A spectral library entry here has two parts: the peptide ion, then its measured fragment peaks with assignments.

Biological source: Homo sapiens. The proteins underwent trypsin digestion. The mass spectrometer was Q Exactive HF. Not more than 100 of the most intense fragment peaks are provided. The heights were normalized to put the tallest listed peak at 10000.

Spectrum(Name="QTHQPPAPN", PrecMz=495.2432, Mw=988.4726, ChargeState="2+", peaks=[(103.1086, 691), (110.0719, 3372, "H immonium"), (129.1026, 1406), (133.0613, 427, "y1"), (134.6729, 456), (151.1324, 354), (156.1869, 448), (167.0929, 702), (178.0615, 503), (194.4623, 356), (195.0883, 1539), (197.0409, 294), (213.0872, 1708, "b2-NH3"), (218.1481, 373), (230.1140, 10000, "b2"), (266.1255, 465, "internal-HQ"), (305.8619, 2184), (350.1467, 393, "b3-NH3"), (360.0095, 376), (367.1744, 544, "b3"), (477.2208, 1448, "b4-H2O"), (478.2063, 1486, "b4-NH3"), (488.2096, 388), (530.1002, 352), (590.1132, 348), (664.5105, 380), (702.9612, 421), (743.3461, 356, "b7-NH3"), (760.3727, 851, "b7")])
Estimated confidence: secure, 98%

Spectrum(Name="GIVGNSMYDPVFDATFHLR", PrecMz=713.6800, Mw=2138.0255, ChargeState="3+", peaks=[(103.1175, 381), (104.0531, 2140, "M immonium"), (110.0715, 2235, "H immonium"), (117.3210, 457), (120.0809, 8027, "F immonium"), (121.4771, 372), (121.7023, 403), (127.6440, 345), (129.1023, 2460, "internal-VG-CO"), (130.0863, 629), (136.0756, 4805, "Y immonium"), (143.0814, 385), (143.1177, 8916, "a2"), (147.1128, 1561), (157.0972, 950, "internal-VG"), (159.0916, 703), (159.1124, 528), (169.1336, 2444, "internal-PV-CO"), (171.1125, 5166, "b2"), (172.0716, 745, "internal-GN"), (173.1279, 412), (175.1189, 2649, "y1"), (183.3190, 456), (184.0703, 343), (185.1645, 663), (191.0851, 439, "internal-SM-CO"), (197.1282, 1997, "internal-PV"), (201.5392, 427), (213.6138, 834), (217.1337, 479), (219.0799, 533, "internal-SM"), (226.1550, 682), (228.1343, 418), (233.1643, 704), (235.1069, 427, "internal-FD-CO"), (241.0926, 637, "internal-GNS-H2O"), (244.1656, 2111), (245.1280, 730), (246.6224, 370), (247.1073, 510), (251.1025, 441, "internal-YD-CO"), (259.1037, 1941, "internal-GNS"), (263.1031, 570, "internal-FD"), (267.1161, 427), (270.1814, 719, "b3"), (279.0961, 472, "internal-YD"), (284.1237, 528), (284.4261, 358), (288.2034, 484, "y2"), (296.1370, 391), (297.1177, 695), (305.8631, 1960), (310.1743, 523), (316.6812, 393), (317.0733, 397), (322.1546, 1565), (323.2073, 633), (327.2022, 537, "b4"), (344.8698, 474), (358.1709, 616, "internal-VGNS"), (372.7107, 494, "y6++"), (410.1379, 569, "internal-MYD"), (425.2615, 579, "y3"), (459.2246, 510, "internal-DPVF"), (503.7582, 501, "y8++"), (543.2257, 449), (566.3643, 675), (572.3278, 1519, "y4"), (601.8178, 4792, "y10++"), (615.4712, 403), (673.3765, 2023, "y5"), (718.9136, 417), (741.2370, 430), (744.4148, 4275, "y6"), (767.3132, 400), (830.3823, 456), (859.4434, 4614, "y7"), (916.5974, 577), (1006.5083, 8032, "y8"), (1051.8940, 432), (1105.5714, 662, "y9"), (1202.6295, 10000, "y10"), (1301.6309, 422), (1317.6565, 2040, "y11"), (1480.7183, 557, "y12"), (1481.7178, 569, "y12 13C")])
Estimated confidence: secure, 99%